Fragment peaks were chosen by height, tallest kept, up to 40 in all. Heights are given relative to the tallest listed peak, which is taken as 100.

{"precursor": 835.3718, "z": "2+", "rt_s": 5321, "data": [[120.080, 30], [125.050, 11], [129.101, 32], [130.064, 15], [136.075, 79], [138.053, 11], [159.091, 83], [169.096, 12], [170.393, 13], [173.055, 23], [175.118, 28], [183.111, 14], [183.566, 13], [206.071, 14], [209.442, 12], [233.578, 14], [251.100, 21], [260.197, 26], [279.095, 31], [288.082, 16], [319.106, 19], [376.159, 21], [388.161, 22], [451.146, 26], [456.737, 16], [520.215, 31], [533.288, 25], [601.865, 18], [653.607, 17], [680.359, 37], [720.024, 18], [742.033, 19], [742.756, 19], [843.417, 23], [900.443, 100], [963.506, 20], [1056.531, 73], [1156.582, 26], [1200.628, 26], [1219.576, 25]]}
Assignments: {"y2 +IK": 260.197, "y5 +GTD": 533.288, "y6 +F": 680.359, "y7 +Y": 843.417, "y8 +G": 900.443, "y10 +GV": 1056.531, "y11 +Y": 1219.576, "b2 +YD": 279.095, "b4 +GD": 451.146, "y1-18": 129.101, "a2": 251.100, "int(DG)": 173.055, "int(DGD)": 288.082, "imm. F": 120.080, "imm. Y": 136.075}
Top hit: YDGDYGVGYFGTDIK, 0.99
Mods: none | Formula: C77H104N16O26 | Precursor mass error: -1.0 ppm | Intensity explained: 53% | Cleavages seen: 8 of 14

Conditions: Cleaved with trypsin. Fragmentation was carried out by HCD, with Q Exactive as the instrument.